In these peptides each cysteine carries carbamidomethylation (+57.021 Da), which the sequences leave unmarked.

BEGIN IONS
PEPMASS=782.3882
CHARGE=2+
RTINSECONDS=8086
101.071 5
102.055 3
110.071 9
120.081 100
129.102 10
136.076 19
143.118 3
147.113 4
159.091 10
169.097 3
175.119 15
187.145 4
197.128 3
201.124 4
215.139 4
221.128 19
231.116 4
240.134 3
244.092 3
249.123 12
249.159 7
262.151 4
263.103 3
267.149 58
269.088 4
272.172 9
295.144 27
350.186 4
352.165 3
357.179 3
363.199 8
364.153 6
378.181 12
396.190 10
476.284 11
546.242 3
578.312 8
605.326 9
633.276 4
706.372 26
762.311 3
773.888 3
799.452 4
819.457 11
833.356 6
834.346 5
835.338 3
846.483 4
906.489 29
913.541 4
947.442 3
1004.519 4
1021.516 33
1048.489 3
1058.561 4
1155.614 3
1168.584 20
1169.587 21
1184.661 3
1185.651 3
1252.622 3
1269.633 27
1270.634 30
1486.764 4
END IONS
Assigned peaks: y1 175.119; y2 262.151; y3 363.199; y4 476.284; y5 605.326; y6 706.372; y7 819.457; y8 906.489; y9 1021.516; y10 1168.584; y11 1269.633; b2 295.144; b3 396.190; b3-H2O 378.181; a2 267.149; int. LT-CO 187.145; int. LT-H2O 197.128; int. SL 201.124; int. LT 215.139; int. FT-CO 221.128; int. FT 249.123; int. FD 263.103; int. TFD 364.153; imm. E 102.055; imm. F 120.081; y10 13C 1169.587; y11 13C 1270.634
Call: FFTFDSLTELTSR
Confidence: confident
Share of listed intensity explained: 74%; Backbone bonds with an ion: 11 of 12; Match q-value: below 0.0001; Neutral mass: 1562.762 Da; Residues the ladder does not order: none

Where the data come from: Sample source (organism): Mus musculus. Label-free quantitative proteomics of integral membrane fractions from brain and other organs of adult wild-type mice, used to compare the abundance of calcium transport systems (PMCA, NCX, SERCA) across tissues. There is one run per tissue. Recorded for this sample: genotype: wild type; material: bladder; extract: integral membrane fraction (carbonate-extracted); time: adult. Proteolytic enzyme: trypsin.